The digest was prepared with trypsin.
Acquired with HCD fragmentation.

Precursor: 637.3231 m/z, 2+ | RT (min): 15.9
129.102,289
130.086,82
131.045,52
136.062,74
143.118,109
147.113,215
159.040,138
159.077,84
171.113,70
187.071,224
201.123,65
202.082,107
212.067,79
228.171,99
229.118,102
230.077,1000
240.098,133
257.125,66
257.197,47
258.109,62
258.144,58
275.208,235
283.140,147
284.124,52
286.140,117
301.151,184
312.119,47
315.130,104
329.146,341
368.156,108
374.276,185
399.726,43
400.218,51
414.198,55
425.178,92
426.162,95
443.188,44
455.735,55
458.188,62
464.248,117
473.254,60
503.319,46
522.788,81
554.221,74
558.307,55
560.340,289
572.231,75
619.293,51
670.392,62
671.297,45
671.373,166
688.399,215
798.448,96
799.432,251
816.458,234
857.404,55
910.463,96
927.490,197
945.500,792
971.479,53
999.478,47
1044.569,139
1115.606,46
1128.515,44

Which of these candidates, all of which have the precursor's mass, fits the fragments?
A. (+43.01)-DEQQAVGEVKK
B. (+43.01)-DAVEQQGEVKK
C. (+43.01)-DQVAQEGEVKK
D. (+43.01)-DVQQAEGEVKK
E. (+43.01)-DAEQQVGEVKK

B ((+43.01)-DAVEQQGEVKK). The b and y ions that match come to 8 for A, 17 for B, 8 for C, 9 for D and 11 for E.

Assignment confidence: 99%
Peak identities:
129.10: y1-H2O
130.09: y1-NH3
131.05: a1
143.12: internal-AV-CO
147.11: y1
159.04: b1
159.08: internal-GE-CO
171.11: internal-AV
187.07: internal-GE
201.12: internal-VE-CO
202.08: a2
212.07: b2-H2O
228.17: internal-VK
229.12: internal-VE
230.08: b2
240.10: internal-EQ-H2O
257.13: internal-QQ
257.20: y2-H2O
258.11: internal-EQ
275.21: y2
286.14: internal-GEV
301.15: a3
315.13: internal-QGE
329.15: b3
374.28: y3
399.73: y7-H2O++
400.22: y7-NH3++
414.20: internal-QGEV
443.19: internal-EQQG
458.19: b4
464.25: y8-H2O++
473.25: y8++
503.32: y4
522.79: y9++
558.31: y10++
560.34: y5
670.39: y6-H2O
671.37: y6-NH3
688.40: y6
798.45: y7-H2O
799.43: y7-NH3
816.46: y7
927.49: y8-H2O
945.50: y8
1044.57: y9
1115.61: y10